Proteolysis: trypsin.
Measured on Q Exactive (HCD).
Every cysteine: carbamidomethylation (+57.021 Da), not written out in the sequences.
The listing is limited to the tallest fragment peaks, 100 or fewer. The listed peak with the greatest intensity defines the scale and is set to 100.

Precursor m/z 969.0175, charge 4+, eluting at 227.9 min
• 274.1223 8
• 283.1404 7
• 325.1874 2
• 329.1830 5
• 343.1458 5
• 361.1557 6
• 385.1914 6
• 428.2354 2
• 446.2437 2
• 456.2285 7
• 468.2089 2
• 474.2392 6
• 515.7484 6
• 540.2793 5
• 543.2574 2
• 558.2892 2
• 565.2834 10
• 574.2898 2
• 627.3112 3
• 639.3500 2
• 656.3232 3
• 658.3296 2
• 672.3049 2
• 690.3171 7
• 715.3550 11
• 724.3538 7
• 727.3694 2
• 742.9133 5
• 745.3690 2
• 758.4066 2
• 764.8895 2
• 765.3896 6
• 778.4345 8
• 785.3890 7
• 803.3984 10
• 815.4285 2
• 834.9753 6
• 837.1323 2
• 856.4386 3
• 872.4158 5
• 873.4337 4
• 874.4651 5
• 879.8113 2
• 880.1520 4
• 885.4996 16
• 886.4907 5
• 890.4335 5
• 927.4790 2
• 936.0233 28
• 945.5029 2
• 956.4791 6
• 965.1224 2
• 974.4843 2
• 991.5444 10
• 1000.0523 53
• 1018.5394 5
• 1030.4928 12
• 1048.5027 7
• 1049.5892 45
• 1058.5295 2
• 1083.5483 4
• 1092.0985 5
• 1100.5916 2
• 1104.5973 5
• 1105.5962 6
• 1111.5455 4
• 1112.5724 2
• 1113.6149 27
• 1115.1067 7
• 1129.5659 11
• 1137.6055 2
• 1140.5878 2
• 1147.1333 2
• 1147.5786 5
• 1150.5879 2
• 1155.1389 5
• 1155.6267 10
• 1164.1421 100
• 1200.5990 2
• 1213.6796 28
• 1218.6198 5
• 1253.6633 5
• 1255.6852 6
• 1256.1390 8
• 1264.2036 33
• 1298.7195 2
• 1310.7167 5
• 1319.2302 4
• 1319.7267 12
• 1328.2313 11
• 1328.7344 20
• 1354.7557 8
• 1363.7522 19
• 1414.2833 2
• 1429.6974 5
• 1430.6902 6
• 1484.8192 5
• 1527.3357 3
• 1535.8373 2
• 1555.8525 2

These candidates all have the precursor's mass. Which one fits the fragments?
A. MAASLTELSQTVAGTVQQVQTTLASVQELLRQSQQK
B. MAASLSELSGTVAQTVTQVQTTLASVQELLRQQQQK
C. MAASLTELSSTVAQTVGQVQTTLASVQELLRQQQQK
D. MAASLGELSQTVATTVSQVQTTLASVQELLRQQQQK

Best fit: B
b and y ion matches: 3 for A, 26 for B, 14 for C and 14 for D.

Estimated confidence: 99%
Peaks accounted for:
- 274.1223: b3
- 329.1830: internal QTV
- 343.1458: b4-H2O
- 361.1557: b4
- 446.2437: a5
- 456.2285: b5-H2O
- 474.2392: b5
- 543.2574: b6-H2O
- 672.3049: b7-H2O
- 690.3171: b7
- 742.9133: y12^2
- 778.4345: y13^2
- 785.3890: b8-H2O
- 803.3984: b8
- 834.9753: y14^2
- 872.4158: b9-H2O
- 885.4996: y15^2
- 890.4335: b9
- 936.0233: y16^2
- 991.5444: y17-NH3^2
- 1000.0523: y17^2
- 1030.4928: b11-H2O
- 1048.5027: b11
- 1049.5892: y18^2
- 1113.6149: y19^2
- 1129.5659: b12-H2O
- 1147.5786: b12
- 1155.1389: y20-H2O^2
- 1155.6267: y20-NH3^2
- 1164.1421: y20^2
- 1200.5990: b13-H2O
- 1213.6796: y21^2
- 1218.6198: b13
- 1255.6852: y22-NH3^2
- 1264.2036: y22^2
- 1298.7195: y10
- 1319.2302: y23-H2O^2
- 1319.7267: y23-NH3^2
- 1328.2313: y23^2
- 1328.7344: y23^2 M+1
- 1354.7557: y24-H2O^2
- 1363.7522: y24^2
- 1429.6974: b15-H2O
- 1430.6902: b15-NH3
- 1484.8192: y12
- 1527.3357: y28-NH3^2
- 1535.8373: y28^2
- 1555.8525: y13